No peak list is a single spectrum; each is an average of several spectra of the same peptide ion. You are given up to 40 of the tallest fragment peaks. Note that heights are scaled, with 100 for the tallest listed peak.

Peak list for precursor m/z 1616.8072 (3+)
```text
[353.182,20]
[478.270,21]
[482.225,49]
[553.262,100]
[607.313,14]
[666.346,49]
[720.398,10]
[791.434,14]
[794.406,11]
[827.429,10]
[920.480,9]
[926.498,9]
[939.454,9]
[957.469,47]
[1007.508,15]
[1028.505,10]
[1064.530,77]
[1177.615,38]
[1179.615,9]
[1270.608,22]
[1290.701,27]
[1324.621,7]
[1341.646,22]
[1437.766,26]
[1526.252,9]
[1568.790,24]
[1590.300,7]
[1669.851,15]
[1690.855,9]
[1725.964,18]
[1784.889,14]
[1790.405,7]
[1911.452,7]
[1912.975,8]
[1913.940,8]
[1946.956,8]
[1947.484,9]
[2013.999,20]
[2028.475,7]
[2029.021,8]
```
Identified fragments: b3+ at 353.182, y4+ at 478.270, b4+ at 482.225, b5+ at 553.262, y5+ at 607.313, b6+ at 666.346, y6+ at 720.398, y7+ at 791.434, b7+ at 794.406, y8+ at 920.480, b8-H2O+ at 939.454, b8+ at 957.469, y9+ at 1007.508, b9+ at 1028.505, y10+ at 1064.530, y11+ at 1177.615, b11+ at 1270.608, y12+ at 1290.701, b12-NH3+ at 1324.621, b12+ at 1341.646, y13+ at 1437.766, y27++ at 1526.252, b28++ at 1590.300, y16+ at 1784.889, y18+ at 2013.999
Proposed peptide: Q[Gln->pyro-Glu]IQEALQYANQAQVTKPQIQQTQDVTQDTMFLLGSEALESMIK
P(correct): 0.99
Modified residues: cyclisation to pyroglutamate on Q1
Molecular formula: C210H339N55O72S2
Calculated monoisotopic mass: 4847.3998 Da
Intensity explained: 81%
Backbone bonds with an ion: 23 of 42

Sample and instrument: The sample comes from Escherichia coli. Acquired with HCD fragmentation.